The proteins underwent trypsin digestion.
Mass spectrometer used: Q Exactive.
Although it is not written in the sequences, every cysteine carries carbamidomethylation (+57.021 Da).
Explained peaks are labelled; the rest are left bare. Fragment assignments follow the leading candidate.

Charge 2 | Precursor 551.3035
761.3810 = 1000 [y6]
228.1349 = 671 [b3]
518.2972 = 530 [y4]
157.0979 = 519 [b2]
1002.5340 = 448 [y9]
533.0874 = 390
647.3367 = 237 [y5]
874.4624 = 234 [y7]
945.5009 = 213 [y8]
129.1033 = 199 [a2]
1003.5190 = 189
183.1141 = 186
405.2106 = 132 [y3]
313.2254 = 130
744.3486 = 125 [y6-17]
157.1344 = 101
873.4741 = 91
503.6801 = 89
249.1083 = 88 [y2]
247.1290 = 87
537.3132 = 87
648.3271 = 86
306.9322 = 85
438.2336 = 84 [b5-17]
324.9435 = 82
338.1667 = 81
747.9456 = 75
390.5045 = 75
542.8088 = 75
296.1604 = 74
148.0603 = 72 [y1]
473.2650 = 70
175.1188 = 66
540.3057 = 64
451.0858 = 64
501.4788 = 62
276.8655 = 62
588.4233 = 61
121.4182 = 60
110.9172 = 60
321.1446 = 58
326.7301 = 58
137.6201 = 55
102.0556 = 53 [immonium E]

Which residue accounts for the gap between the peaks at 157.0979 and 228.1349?
The interval measures 71.0370 and matches alanine (A), residue mass 71.0371.

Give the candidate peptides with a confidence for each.
VGALNELRTE, secure

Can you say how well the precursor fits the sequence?
A theoretical m/z of 551.2986 puts the error at +8.9 ppm.

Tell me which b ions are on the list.
b2 and b3.

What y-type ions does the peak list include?
y1, y2, y3, y4, y5, y6, y7, y8 and y9.